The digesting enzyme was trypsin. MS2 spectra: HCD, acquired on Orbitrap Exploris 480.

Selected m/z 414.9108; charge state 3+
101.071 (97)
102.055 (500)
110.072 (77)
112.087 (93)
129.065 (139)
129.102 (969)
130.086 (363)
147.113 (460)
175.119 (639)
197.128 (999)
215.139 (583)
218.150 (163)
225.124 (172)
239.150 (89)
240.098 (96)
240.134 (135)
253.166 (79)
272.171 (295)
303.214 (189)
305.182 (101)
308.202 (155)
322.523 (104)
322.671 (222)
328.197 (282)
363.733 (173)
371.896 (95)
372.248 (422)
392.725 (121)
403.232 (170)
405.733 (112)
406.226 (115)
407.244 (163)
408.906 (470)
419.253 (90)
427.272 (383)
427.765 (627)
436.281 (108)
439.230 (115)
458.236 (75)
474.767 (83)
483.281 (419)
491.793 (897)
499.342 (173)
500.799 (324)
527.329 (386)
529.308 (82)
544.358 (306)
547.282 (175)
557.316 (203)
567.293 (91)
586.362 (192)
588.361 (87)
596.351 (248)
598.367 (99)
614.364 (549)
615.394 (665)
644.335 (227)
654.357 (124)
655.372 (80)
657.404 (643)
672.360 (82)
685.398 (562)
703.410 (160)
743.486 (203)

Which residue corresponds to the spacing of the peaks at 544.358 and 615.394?
The difference is 71.036, which corresponds to alanine (A), residue mass 71.037.

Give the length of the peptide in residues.
Number of residues: 10.

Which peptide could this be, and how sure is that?
ELEQKAQIKR
Estimated probability: 0.99

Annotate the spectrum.
175.119 (y1) | 303.214 (y2) | 544.358 (y4) | 615.394 (y5) | 308.202 (y5^2) | 743.486 (y6) | 372.248 (y6^2) | 436.281 (y7^2) | 500.799 (y8^2) | 371.896 (y9^3) | 527.329 (y4-NH3) | 598.367 (y5-NH3) | 363.733 (y6-NH3^2) | 427.765 (y7-NH3^2) | 491.793 (y8-H2O^2) | 225.124 (b2-H2O) | 102.055 (a1) | 215.139 (a2) | 408.906 (precursor-H2O^3) | 328.197 (internal-QKA) | 101.071 (immonium Q) | 112.087 (immonium R-NH3)